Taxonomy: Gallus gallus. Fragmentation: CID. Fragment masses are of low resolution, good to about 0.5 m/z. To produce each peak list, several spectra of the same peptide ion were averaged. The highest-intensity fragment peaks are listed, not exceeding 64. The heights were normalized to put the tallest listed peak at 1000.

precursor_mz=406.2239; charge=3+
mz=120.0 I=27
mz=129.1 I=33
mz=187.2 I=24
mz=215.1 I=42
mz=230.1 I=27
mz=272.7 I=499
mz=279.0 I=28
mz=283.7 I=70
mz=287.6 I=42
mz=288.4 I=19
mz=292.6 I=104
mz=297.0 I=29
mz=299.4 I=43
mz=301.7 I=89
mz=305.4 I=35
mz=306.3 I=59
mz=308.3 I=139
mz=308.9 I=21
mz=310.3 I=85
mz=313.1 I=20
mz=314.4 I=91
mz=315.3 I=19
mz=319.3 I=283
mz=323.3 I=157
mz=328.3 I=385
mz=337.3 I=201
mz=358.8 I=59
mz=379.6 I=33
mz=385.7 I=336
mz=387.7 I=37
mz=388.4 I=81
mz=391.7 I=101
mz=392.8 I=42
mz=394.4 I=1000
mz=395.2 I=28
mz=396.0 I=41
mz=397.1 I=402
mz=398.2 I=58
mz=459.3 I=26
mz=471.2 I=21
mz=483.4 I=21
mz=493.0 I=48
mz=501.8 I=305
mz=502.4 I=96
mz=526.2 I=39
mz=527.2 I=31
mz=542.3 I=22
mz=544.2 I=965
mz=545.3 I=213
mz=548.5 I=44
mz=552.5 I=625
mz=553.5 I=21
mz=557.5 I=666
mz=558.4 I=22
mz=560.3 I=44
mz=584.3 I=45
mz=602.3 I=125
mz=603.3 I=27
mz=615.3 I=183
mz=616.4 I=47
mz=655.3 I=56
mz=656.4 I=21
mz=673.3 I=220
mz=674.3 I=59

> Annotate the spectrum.
310.3 -> y2 +YK | 397.1 -> y3 +S | 544.2 -> y4 +F | 272.7 -> y4++ | 615.3 -> y5 +A | 308.3 -> y5++ | 358.8 -> y6++ +T | 501.8 -> y9++ +KGT | 552.5 -> y10++ +T | 215.1 -> b2 +LT | 602.3 -> b6 | 301.7 -> b6++ | 673.3 -> b7 +A | 337.3 -> b7++ | 129.1 -> y1-H2O | 526.2 -> y4-H2O | 584.3 -> b6-H2O | 292.6 -> b6-H2O++ | 655.3 -> b7-H2O | 328.3 -> b7-H2O++ | 120.0 -> immonium F | 398.2 -> y3 13C | 545.3 -> y4 13C | 603.3 -> b6 13C | 616.4 -> y5 13C | 656.4 -> b7-H2O 13C | 674.3 -> b7 13C

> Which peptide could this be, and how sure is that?
- LTKGTTAFSYK | 99%

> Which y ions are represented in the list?
y2, y3, y4, y5, y6, y9 and y10.

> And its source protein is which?
Vitellogenin-2 (VTG2, P02845), residues 213 to 223.

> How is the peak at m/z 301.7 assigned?
m/z 301.7 represents b6++, namely the first 6 residues (LTKGTT), charge 2+.